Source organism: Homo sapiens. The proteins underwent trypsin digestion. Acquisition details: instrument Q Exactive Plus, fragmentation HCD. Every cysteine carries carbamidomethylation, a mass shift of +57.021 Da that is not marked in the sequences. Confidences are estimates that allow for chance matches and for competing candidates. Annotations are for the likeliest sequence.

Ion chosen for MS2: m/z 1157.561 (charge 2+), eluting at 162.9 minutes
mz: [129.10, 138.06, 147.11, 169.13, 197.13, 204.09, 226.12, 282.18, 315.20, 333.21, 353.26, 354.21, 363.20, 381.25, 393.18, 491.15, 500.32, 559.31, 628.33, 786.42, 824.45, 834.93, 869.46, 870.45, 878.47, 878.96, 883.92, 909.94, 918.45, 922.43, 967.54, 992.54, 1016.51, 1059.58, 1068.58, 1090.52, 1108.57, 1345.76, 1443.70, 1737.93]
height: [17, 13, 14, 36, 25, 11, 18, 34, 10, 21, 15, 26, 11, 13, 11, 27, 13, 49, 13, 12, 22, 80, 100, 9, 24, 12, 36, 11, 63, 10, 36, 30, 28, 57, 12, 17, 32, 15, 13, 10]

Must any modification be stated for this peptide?
Yes, specifically phosphorylation on S6 and phosphorylation on S16.

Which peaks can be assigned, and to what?
y1+ 147.11
y3+ 333.21
y5+ 559.31
y8+ 922.43
y10+ 1090.52
b3+ 282.18
b4+ 381.25
y1-H2O+ 129.10
y3-H2O+ 315.20
y6-H3PO4+ 628.33
y8-H3PO4+ 824.45
y10-H3PO4+ 992.54
y13-H3PO4+ 1345.76
y15-H3PO4++ 786.42
y17-H3PO4++ 918.45
y19-H3PO4++ 1016.51
a4+ 353.26
parent-H3PO4++ 1108.57
int. PQK 354.21
int. PS[Phospho]PE 491.15

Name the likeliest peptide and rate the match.
LAPVPS[Phospho]PEPQKPAPVS[Phospho]PESVK
P(correct): 99%
Other possibilities: n/a

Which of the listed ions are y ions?
y1, y3, y5, y8 and y10.

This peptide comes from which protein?
Chromosome alignment-maintaining phosphoprotein 1 (CHAMP1, Q96JM3), residues 199 to 219.

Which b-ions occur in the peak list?
b3 and b4.